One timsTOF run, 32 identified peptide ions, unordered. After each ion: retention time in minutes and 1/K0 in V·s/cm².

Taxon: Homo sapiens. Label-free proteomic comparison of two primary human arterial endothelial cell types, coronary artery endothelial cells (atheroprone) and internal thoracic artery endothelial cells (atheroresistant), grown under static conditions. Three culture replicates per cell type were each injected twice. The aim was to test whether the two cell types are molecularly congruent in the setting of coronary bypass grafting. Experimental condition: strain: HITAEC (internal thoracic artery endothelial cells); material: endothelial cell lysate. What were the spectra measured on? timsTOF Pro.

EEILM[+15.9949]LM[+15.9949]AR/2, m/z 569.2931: 32.0 min, 1/K0 0.883
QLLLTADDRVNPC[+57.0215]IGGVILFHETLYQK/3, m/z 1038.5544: 37.5 min, 1/K0 1.227
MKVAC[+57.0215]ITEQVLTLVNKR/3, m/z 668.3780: 33.8 min, 1/K0 0.934
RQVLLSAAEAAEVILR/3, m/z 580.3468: 35.0 min, 1/K0 0.895
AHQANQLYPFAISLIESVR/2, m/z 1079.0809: 41.4 min, 1/K0 1.237
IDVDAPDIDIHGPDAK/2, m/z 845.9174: 22.5 min, 1/K0 1.081
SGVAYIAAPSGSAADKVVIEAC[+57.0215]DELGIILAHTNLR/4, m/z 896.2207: 46.6 min, 1/K0 1.108
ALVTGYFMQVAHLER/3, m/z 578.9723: 32.7 min, 1/K0 0.884
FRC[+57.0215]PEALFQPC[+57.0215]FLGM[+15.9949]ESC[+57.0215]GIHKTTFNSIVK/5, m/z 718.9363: 32.1 min, 1/K0 0.972
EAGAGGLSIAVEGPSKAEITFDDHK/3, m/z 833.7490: 25.9 min, 1/K0 1.098
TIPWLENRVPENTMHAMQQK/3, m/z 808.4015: 26.0 min, 1/K0 1.059
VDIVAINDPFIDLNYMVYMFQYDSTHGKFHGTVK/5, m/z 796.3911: 46.6 min, 1/K0 0.956
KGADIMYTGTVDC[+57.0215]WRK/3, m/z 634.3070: 18.8 min, 1/K0 0.924
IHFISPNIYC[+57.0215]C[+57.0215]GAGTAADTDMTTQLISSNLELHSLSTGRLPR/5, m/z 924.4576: 36.8 min, 1/K0 1.084
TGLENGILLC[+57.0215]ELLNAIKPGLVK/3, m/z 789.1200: 46.7 min, 1/K0 1.039
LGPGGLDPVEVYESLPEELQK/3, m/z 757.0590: 39.5 min, 1/K0 0.985
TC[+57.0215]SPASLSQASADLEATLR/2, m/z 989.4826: 31.4 min, 1/K0 1.151
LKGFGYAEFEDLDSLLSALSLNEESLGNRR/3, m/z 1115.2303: 46.6 min, 1/K0 1.249
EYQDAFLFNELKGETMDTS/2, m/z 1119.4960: 35.0 min, 1/K0 1.227
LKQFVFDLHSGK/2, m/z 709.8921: 20.1 min, 1/K0 1.017
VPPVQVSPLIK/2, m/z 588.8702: 23.7 min, 1/K0 0.910
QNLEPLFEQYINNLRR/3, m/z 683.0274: 37.5 min, 1/K0 0.968
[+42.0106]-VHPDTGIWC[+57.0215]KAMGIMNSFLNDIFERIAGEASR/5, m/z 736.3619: 30.7 min, 1/K0 0.937
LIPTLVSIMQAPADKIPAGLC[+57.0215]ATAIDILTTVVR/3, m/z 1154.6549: 47.3 min, 1/K0 1.221
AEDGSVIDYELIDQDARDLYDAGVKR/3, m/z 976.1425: 35.0 min, 1/K0 1.146
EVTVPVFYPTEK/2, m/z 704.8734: 26.9 min, 1/K0 1.010
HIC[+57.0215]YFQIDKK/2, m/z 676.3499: 14.1 min, 1/K0 0.997
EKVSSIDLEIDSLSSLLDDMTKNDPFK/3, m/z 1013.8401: 46.8 min, 1/K0 1.122
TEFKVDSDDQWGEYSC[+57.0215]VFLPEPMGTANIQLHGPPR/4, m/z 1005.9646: 36.2 min, 1/K0 1.176
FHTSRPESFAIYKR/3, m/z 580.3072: 13.5 min, 1/K0 0.862
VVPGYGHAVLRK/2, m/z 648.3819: 10.5 min, 1/K0 0.990
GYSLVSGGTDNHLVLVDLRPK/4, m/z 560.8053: 28.0 min, 1/K0 0.867